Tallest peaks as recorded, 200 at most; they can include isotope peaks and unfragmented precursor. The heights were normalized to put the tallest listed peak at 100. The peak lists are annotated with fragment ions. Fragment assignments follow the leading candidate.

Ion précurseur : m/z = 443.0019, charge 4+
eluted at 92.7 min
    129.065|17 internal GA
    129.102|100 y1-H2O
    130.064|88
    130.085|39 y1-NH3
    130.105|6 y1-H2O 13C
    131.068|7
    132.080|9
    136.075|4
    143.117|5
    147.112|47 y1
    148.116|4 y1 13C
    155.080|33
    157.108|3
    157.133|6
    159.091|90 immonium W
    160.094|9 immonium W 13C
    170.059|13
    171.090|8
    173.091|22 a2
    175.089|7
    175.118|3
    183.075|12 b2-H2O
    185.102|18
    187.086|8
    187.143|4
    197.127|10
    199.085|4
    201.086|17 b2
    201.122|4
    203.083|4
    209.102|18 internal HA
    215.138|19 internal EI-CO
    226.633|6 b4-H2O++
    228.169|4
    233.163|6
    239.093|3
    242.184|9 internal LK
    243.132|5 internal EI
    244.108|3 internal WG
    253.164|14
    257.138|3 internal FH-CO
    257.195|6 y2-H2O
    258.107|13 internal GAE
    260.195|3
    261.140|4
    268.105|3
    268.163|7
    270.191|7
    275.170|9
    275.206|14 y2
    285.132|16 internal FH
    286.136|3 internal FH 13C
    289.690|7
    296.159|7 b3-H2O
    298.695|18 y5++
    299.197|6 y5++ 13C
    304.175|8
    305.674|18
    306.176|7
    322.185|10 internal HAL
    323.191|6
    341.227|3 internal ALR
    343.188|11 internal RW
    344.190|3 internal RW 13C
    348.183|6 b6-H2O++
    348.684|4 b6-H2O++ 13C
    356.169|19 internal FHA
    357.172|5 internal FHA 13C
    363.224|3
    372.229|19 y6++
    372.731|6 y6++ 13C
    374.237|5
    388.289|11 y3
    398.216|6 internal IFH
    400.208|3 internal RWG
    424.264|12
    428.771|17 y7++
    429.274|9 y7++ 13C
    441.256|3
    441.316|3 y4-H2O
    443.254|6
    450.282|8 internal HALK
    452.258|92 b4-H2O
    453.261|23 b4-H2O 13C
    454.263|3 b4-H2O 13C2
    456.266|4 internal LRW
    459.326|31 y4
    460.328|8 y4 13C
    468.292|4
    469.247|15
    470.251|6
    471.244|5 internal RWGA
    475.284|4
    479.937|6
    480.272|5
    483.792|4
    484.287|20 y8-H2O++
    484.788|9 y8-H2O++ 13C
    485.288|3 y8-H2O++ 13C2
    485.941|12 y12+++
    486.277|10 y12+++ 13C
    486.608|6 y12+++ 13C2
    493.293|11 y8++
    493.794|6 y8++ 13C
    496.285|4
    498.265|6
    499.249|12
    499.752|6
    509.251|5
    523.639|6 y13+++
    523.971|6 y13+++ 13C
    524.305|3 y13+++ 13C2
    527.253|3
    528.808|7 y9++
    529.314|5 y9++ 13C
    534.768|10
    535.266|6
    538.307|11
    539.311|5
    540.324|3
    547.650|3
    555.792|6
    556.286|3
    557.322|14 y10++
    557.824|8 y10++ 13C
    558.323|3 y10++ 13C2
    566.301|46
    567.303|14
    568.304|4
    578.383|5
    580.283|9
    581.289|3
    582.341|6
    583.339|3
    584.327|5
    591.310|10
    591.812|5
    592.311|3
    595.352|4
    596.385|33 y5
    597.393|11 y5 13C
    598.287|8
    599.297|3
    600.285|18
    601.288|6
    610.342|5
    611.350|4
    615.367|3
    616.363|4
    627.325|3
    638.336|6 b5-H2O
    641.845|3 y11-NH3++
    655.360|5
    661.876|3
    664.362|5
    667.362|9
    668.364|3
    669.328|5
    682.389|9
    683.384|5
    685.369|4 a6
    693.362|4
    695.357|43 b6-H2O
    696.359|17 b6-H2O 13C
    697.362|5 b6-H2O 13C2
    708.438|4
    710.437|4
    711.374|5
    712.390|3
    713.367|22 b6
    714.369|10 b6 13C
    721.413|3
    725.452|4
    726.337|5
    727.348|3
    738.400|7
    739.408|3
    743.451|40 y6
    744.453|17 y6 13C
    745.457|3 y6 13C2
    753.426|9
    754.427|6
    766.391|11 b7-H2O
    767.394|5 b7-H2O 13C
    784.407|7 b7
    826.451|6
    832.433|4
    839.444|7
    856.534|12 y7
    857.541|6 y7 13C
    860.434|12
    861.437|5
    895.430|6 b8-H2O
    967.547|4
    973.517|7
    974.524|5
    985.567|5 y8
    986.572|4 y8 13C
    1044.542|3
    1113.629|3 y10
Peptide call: EALRWGAEIFHALKK (high)
Formula: C83H129N23O20
Calculated mass: 1767.9784 Da
Mass error: +0.0 ppm
Intensity explained: 60%
Cleavages seen: 12 of 14
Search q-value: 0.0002
Neutral mass: 1767.978 Da
Probably co-isolated: LRPEVLKEIQDAVGAK/4 at m/z 442.26, with 270.191 = b2; 275.170 = y3; 374.237 = y4; 496.285 = b4; 595.352 = b5; 708.438 = b6

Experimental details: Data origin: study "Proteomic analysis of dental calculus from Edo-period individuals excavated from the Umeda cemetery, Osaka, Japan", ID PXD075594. Enzymatic digestion was performed using trypsin. How were the spectra acquired? On Q Exactive Plus, using HCD.